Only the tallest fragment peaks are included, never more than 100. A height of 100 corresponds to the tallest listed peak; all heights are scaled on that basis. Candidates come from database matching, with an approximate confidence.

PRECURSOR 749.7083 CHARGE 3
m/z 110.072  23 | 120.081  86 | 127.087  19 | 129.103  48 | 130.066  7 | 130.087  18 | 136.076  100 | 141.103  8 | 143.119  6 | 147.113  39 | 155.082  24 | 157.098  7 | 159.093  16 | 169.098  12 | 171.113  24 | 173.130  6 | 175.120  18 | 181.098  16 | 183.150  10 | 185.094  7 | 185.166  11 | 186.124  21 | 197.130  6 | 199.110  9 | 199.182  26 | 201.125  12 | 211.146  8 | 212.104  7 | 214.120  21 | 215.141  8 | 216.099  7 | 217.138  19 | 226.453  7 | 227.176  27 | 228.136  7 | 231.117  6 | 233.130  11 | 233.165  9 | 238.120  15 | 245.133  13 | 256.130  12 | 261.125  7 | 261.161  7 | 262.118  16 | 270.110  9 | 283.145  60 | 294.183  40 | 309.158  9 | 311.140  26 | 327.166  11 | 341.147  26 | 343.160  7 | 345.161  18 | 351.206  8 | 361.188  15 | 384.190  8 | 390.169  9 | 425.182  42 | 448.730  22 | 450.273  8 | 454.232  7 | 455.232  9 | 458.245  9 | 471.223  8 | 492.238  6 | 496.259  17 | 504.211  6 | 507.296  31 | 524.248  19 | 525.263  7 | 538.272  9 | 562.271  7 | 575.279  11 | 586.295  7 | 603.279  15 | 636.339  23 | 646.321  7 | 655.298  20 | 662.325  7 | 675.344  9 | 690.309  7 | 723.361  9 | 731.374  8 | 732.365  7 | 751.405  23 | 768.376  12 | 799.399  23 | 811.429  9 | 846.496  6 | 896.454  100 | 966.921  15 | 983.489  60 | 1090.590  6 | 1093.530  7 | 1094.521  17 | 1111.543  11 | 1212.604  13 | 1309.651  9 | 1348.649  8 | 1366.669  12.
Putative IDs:
1) YFNVMILGPTQSPYEGGVFK | 0.99
PTMs: none; Elemental formula: C106H155N23O29S; Calculated mass: 2246.1082 Da; Mass error: -2.3 ppm; Matched intensity: 77%; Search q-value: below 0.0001; Neutral mass: 2246.103 Da; Order not shown by the fragments: Y1-F2
Fragment ions: 120.081: immonium F | 127.087: GP-28 internal | 129.103: y1-18 | 130.087: y1-17 | 136.076: immonium Y | 143.119: LG-28 internal | 147.113: y1 | 155.082: GP internal | 157.098: GV internal | 171.113: LG internal | 181.098: PT-18 internal | 185.094: SP internal | 186.124: NV-28 internal | 197.130: y3^2 | 199.110: PT internal | 199.182: IL-28 internal | 214.120: NV internal | 216.099: QS internal | 217.138: MI-28 internal | 227.176: IL internal | 231.117: VM internal | 233.130: PY-28 internal | 238.120: GPT-18 internal | 245.133: MI internal | 256.130: GPT internal | 261.125: PY internal | 262.118: FN internal | 283.145: a2 | 294.183: y2 | 309.158: PTQ-18 internal | 311.140: b2 | 327.166: PTQ internal | 343.160: EGGV internal | 345.161: NVM internal | 361.188: FNV internal | 384.190: GPTQ internal | 390.169: PYE internal | 425.182: b3 | 448.730: y8^2 | 450.273: y4 | 458.245: NVMI internal | 496.259: a4 | 504.211: PYEGG internal | 507.296: y5 | 524.248: b4 | 603.279: PYEGGV internal | 636.339: y6 | 646.321: y12-18^2 | 655.298: b5 | 731.374: y14-18^2 | 768.376: b6 | 799.399: y7 | 896.454: y8 | 983.489: y9 | 1093.530: y10-18 | 1094.521: y10-17 | 1111.543: y10 | 1212.604: y11 | 1309.651: y12 | 1348.649: y13-18 | 1366.669: y13

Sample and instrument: Protease used: trypsin. Fragmentation was carried out by HCD.